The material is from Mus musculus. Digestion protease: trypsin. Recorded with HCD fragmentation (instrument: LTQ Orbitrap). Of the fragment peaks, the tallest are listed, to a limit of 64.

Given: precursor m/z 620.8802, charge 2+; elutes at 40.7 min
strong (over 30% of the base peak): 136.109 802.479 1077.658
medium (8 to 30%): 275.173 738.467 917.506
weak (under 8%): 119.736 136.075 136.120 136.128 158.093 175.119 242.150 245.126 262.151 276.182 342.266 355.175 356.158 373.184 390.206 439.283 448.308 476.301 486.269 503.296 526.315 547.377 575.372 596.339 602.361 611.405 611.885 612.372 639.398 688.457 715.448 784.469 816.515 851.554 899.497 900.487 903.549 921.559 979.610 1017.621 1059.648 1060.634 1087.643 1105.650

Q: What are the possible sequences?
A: [Dimethyl:2H(4)]-MK[Dimethyl:2H(4)]DSLVLQSR
Probability correct: 0.90
Next best: none close

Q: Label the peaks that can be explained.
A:
m/z 1077.658: y9
m/z 136.109: a1
m/z 802.479: y7
m/z 917.506: y8
m/z 738.467: b6
m/z 1060.634: y9-NH3
m/z 639.398: b5
m/z 175.119: y1
m/z 1059.648: y9-H2O
m/z 503.296: y4
m/z 602.361: y5
m/z 851.554: b7
m/z 715.448: y6
m/z 476.301: internal K[Dimethyl:2H(4)]DSL
m/z 611.405: a5
m/z 390.206: y3
m/z 439.283: b3
m/z 526.315: b4
m/z 245.126: y2-NH3
m/z 158.093: y1-NH3
m/z 262.151: y2
m/z 784.469: y7-H2O
m/z 899.497: y8-H2O
m/z 486.269: y4-NH3
m/z 612.372: precursor-NH3^2+
m/z 979.610: b8
m/z 900.487: y8-NH3
m/z 373.184: y3-NH3
m/z 242.150: internal LQ

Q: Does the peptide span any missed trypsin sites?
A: No site was missed.

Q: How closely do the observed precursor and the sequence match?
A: Expected m/z 620.8803; deviation -0.2 ppm.

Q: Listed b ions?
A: b3, b4, b5, b6, b7 and b8.